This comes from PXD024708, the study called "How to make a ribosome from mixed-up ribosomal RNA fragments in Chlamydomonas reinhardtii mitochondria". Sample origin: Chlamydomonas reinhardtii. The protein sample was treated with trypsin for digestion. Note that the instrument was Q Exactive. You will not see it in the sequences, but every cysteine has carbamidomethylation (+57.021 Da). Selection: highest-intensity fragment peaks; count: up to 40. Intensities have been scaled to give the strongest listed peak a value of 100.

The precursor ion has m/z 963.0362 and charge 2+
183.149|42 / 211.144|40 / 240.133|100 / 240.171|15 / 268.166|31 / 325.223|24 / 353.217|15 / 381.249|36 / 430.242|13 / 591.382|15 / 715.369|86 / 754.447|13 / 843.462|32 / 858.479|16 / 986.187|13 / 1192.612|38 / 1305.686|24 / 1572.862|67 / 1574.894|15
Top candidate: AAPLPGLIYWKPSTPGTR
Assignment confidence: highly likely, 90%
Theoretical neutral mass: 1924.0571 Da
Error: +0.4 ppm
Intensity explained: 91%
Backbone bonds with an ion: 7 of 17
From protein: Uncharacterized protein (CHLRE_07g348850v5, A0A2K3DL58)
Taxon: Chlamydomonas reinhardtii
Neutral mass: 1924.058 Da
Peak identities: 183.149 -> PL-28 internal; 211.144 -> PL internal; 240.133 -> b(3); 268.166 -> LPG internal; 325.223 -> a(4); 353.217 -> b(4); 381.249 -> LPGL internal; 430.242 -> y(4); 591.382 -> PLPGLI internal; 715.369 -> y(7); 843.462 -> y(8); 1192.612 -> y(10); 1305.686 -> y(11); 1572.862 -> y(14); 1574.894 -> b(15)-18